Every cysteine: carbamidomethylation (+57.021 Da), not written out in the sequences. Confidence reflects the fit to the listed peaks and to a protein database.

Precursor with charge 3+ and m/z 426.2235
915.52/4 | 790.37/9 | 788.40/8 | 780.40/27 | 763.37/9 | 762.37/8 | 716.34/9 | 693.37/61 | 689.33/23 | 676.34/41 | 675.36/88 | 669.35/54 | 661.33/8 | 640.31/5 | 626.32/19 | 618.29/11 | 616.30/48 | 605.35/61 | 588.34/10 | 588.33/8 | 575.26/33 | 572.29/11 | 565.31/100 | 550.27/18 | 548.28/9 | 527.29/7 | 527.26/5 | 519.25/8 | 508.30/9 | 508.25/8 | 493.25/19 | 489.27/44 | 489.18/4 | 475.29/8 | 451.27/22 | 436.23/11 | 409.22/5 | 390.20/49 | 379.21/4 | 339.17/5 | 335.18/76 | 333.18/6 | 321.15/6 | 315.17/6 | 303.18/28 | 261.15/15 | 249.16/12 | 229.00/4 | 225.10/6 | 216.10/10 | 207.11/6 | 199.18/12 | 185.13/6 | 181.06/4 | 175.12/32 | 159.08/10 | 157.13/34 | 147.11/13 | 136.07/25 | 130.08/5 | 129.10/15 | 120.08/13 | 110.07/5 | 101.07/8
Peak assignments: y1 at 147.11, y3 at 333.18, y4 at 390.20, y5 at 489.27, y6 at 588.34, b5 at 618.29, b6 at 689.33, b7 at 788.40, y1-H2O at 129.10, y1-NH3 at 130.08, y3-H2O at 315.17, a6 at 661.33
Candidates:
  KIESCAVVGGEK | 0.90
Monoisotopic mass: 1275.6493 Da | Mass error: -0.5 ppm | Taxon: Drosophila melanogaster | Observed mass: 1275.649 Da | Order taken from the database: K1-C5, G10-E11
Probably co-isolated: HSITSGGSGGGGFR (3+, m/z 426.21): y1 at 175.12, b2 at 225.10, y3 at 379.21, y4 at 436.23, y5 at 493.25, y6 at 550.27, b7 at 640.31

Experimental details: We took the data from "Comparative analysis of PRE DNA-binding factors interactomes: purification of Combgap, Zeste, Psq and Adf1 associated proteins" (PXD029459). Taxonomy: Drosophila melanogaster. Protein digestion was performed with trypsin. MS used: Orbitrap Fusion Lumos.